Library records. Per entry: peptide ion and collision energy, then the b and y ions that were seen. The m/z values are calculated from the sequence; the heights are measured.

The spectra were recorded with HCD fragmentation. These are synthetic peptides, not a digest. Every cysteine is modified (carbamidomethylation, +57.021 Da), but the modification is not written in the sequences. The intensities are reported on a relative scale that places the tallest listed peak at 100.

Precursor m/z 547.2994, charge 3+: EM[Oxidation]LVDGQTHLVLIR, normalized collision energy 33
• [175.119, 35%] y1
• [277.085, 21%] b2
• [288.203, 8%] y2
• [375.753, 22%] y6^2
• [390.169, 6%] b3
• [401.287, 21%] y3
• [426.277, 19%] y7^2
• [500.355, 34%] y4
• [518.817, 49%] y9^2
• [576.330, 100%] y10^2
• [613.440, 44%] y5
• [625.864, 47%] y11^2
• [682.406, 36%] y12^2
• [750.498, 40%] y6
• [851.546, 32%] y7
• [979.605, 5%] y8
• [1036.626, 9%] y9
• [1151.653, 28%] y10

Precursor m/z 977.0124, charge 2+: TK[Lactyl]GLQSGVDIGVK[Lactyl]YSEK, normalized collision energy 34
• [147.113, 32%] y1
• [302.171, 65%] b2
• [359.193, 100%] b3
• [363.187, 22%] y3
• [472.277, 19%] b4
• [526.251, 37%] y4
• [726.367, 63%] y5
• [825.435, 10%] y6
• [826.430, 7%] y15^2
• [882.457, 56%] y7
• [995.541, 28%] y8
• [1110.568, 34%] y9
• [1209.636, 7%] y10
• [1266.658, 39%] y11
• [1353.690, 31%] y12
• [1651.854, 13%] y15

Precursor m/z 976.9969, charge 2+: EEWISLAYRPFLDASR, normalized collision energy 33
• [175.119, 42%] y1
• [259.092, 18%] b2
• [262.151, 5%] y2
• [333.188, 100%] y3
• [445.172, 20%] b3
• [448.215, 3%] y4
• [558.256, 3%] b4
• [698.373, 4%] y12^2
• [805.420, 28%] y7
• [847.954, 19%] y14^2
• [912.476, 11%] y15^2
• [1124.585, 5%] y9
• [1148.573, 11%] b9
• [1505.779, 4%] b12
• [1620.806, 41%] b13
• [1778.875, 5%] b15

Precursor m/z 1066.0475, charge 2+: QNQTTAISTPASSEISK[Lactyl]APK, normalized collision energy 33
• [147.113, 9%] y1
• [243.109, 36%] b2
• [244.166, 37%] y2
• [315.203, 19%] y3
• [371.167, 19%] b3
• [472.215, 24%] b4
• [515.319, 14%] y4
• [573.263, 6%] b5
• [602.351, 36%] y5
• [644.300, 8%] b6
• [715.435, 12%] y6
• [757.384, 10%] b7
• [931.509, 7%] y8
• [944.468, 10%] b18^2
• [1018.542, 13%] y9
• [1113.553, 6%] b11
• [1186.631, 100%] y11
• [1287.679, 21%] y12
• [1374.711, 67%] y13
• [1487.795, 30%] y14
• [1558.832, 17%] y15
• [1659.880, 10%] y16

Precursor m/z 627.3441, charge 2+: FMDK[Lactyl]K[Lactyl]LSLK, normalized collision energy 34
• [147.113, 38%] y1
• [260.197, 32%] y2
• [279.116, 9%] b2
• [347.229, 45%] y3
• [394.143, 5%] b3
• [430.776, 2%] y6^2
• [460.313, 23%] y4
• [488.290, 2%] y7^2
• [553.810, 6%] y8^2
• [594.259, 3%] b4
• [660.429, 29%] y5
• [794.375, 4%] b5
• [860.545, 25%] y6
• [907.459, 1%] b6
• [975.572, 100%] y7
• [994.491, 1%] b7
• [1106.613, 25%] y8

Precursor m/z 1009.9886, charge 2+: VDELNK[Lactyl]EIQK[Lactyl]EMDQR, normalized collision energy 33
• [175.119, 22%] y1
• [215.103, 36%] b2
• [303.178, 100%] y2
• [344.145, 39%] b3
• [418.204, 18%] y3
• [457.229, 6%] b4
• [549.245, 18%] y4
• [571.272, 15%] b5
• [678.288, 35%] y5
• [771.388, 11%] b6
• [878.404, 43%] y6
• [1006.462, 70%] y7
• [1119.546, 80%] y8
• [1248.589, 85%] y9
• [1448.705, 37%] y10
• [1562.748, 35%] y11

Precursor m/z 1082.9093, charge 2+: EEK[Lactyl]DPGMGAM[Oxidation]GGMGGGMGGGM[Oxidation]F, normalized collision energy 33
• [313.122, 100%] y2
• [459.209, 64%] b3
• [484.186, 87%] y5
• [786.291, 46%] y9
• [859.350, 64%] b7
• [987.409, 76%] b9

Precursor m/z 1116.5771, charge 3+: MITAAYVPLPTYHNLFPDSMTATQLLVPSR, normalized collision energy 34
• [175.119, 9%] y1
• [245.132, 20%] b2
• [262.151, 1%] y2
• [346.180, 17%] b3
• [359.204, 62%] y3
• [417.217, 12%] b4
• [458.272, 22%] y4
• [488.254, 24%] b5
• [571.356, 10%] y5
• [651.317, 11%] b6
• [684.440, 8%] y6
• [750.385, 4%] b7
• [812.499, 5%] y7
• [913.547, 9%] y8
• [984.584, 10%] y9
• [1014.023, 7%] y18^2
• [1066.530, 5%] b19^2
• [1085.631, 8%] y10
• [1095.554, 3%] y19^2
• [1194.604, 28%] y21^2
• [1216.672, 6%] y11
• [1299.673, 36%] y23^2
• [1303.704, 32%] y12
• [1349.207, 10%] y24^2
• [1418.731, 7%] y13
• [1430.739, 4%] y25^2
• [1466.257, 2%] y26^2
• [1501.776, 2%] y27^2
• [1515.784, 100%] y14
• [1662.852, 33%] y15
• [1775.936, 13%] y16
• [1889.979, 14%] y17

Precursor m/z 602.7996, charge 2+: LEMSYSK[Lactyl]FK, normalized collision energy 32
• [147.113, 27%] y1
• [243.134, 100%] b2
• [291.168, 1%] y4^2
• [294.181, 15%] y2
• [374.174, 6%] b3
• [416.216, 3%] y6^2
• [461.206, 4%] b4
• [481.736, 1%] y7^2
• [494.297, 14%] y3
• [546.258, 1%] y8^2
• [581.329, 33%] y4
• [744.393, 28%] y5
• [831.425, 48%] y6
• [962.465, 67%] y7
• [1058.486, 1%] b8
• [1091.508, 14%] y8